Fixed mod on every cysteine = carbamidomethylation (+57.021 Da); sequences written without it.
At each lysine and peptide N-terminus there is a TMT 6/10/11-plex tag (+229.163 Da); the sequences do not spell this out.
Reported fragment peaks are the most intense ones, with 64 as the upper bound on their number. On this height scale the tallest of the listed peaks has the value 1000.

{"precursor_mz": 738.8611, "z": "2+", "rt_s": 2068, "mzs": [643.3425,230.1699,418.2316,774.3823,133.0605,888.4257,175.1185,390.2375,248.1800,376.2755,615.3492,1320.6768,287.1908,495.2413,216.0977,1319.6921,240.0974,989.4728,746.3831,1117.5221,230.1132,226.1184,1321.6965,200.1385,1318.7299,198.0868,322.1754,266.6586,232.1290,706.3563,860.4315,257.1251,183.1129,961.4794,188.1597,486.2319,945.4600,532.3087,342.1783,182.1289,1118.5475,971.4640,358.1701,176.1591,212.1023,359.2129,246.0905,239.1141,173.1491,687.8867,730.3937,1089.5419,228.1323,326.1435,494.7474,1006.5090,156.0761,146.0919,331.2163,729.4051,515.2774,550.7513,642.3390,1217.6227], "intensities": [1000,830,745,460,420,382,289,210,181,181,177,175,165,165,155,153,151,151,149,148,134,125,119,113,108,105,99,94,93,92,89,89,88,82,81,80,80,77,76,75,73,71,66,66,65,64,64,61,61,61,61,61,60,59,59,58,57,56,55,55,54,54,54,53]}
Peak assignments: y1 (133.0605); y2 (232.1290); b1 (287.1908); b2 (418.2316); b4 (643.3425); b5 (774.3823); b6 (888.4257); b7 (989.4728); b8 (1117.5221); y3-H2O (342.1783); b7-H2O (971.4640); a2 (390.2375); a4 (615.3492); a5 (746.3831); a6 (860.4315); a7 (961.4794); a8 (1089.5419); int. NT-H2O (198.0868); int. QV-CO (200.1385); int. TQ-H2O (212.1023); int. NT (216.0977); int. PQ (226.1184); int. QV (228.1323); int. TQ (230.1132); int. MN (246.0905); int. QQ (257.1251); int. TQQ (358.1701); intact tag (230.1699)
Matches:
1) GMPQMNTQQVN - 0.99
PTMs: only the fixed ones; Formula: C57[13C]4H102N17[15N]O20S2; Cleavages seen: 9 of 10; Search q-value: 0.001; Protein match: Caprin-1 (CAPRIN1, Q14444); Location: 699-709; Taxon: Homo sapiens; Observed mass: 1475.708 Da; Stretches of unproven order: P3-Q4

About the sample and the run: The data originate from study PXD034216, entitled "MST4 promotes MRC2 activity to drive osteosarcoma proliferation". This sample is of Homo sapiens origin. Recorded for this sample: strain: SaOS-2; material: osteosarcoma cells; tmt mix: MST4 overexpression and empty vector control, three replicates each. For digestion, trypsin was used. Instrument = Orbitrap Fusion; fragmentation = HCD.